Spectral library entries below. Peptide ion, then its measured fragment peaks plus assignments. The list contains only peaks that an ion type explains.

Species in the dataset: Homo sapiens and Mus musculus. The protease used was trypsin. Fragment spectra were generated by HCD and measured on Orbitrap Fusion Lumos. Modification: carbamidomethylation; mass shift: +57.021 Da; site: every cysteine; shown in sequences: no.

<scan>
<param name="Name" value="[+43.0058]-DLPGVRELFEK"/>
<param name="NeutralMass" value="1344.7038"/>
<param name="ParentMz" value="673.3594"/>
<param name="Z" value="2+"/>
<x>147.113 159.040 244.129 258.145 272.125 276.156 423.225 528.797 529.290 536.309 537.802 585.339 594.344 664.354 664.848 810.411 821.452 895.500 906.468 920.519 923.495 959.526 960.518 977.542 1053.538 1056.584 1057.573 1070.563 1074.595 1171.611 1182.580 1199.606</x>
<int>14 2 1 9 6 9 6 4 7 3 78 4 100 5 29 4 4 2 1 2 9 1 2 13 3 4 4 15 55 3 4 18</int>
<annotation>"y1+" "b1+" "a2+" "y2-H2O+" "b2+" "y2+" "y3+" "y9-H2O++" "y9-NH3++" "y4+" "y9++" "y10-H2O++" "y10++" "p-H2O++" "p-NH3++" "b7+" "y6+" "a8+" "b8-NH3+" "y7+" "b8+" "y8-H2O+" "y8-NH3+" "y8+" "b9-NH3+" "y9-H2O+" "y9-NH3+" "b9+" "y9+" "a10+" "b10-NH3+" "b10+"</annotation>
</scan>
Confidence: very likely